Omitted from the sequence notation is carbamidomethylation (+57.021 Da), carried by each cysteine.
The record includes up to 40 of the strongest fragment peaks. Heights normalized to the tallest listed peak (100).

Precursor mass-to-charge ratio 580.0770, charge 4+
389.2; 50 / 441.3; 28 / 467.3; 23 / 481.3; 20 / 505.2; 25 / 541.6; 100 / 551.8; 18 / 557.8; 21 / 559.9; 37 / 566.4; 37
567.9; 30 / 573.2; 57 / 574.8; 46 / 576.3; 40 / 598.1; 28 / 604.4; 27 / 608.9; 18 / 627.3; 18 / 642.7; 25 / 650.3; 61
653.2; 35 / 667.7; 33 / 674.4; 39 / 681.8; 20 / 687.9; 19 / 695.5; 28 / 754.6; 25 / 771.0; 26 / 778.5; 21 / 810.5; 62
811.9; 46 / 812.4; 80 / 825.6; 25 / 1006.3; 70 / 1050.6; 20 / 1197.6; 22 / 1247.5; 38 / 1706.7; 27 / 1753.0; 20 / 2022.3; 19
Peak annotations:
- 389.2: y7++
- 559.9: y10++
- 1247.5: y11+
- 754.6: y13++
- 812.4: y14++
- 541.6: y14+++
- 650.3: y17+++
- 687.9: y18+++
- 467.3: b4+
- 566.4: b5+
- 810.5: b7+
- 771.0: b13++
- 681.8: y18-H2O+++
- 695.5: b6+ or b18+++
Best hit: KQLPVEDPYEDLIPPVIHSK, probability 0.90
Elemental formula: C107H169N25O32
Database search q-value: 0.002
From protein: Quinone interacting membrane bound oxidoreductase, subunit B (qmoB, A0A975BTP3)
Residues: 191-210
Taxon: Desulfonema magnum
Residues the ladder does not order: K1-Q2, P8-Y9, D11-I13, P14-K20

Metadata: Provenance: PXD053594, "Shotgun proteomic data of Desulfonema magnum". Taxon: Desulfonema magnum str. Montpellier. Sample conditions: material: cells; medium: fumarate; extract: whole-cell lysate, in-solution tryptic digest (shotgun). Peptides were produced with trypsin as the protease. Instrument = Bruker Daltonics amaZon series. Fragments were measured at unit resolution, so match them within 0.5 m/z.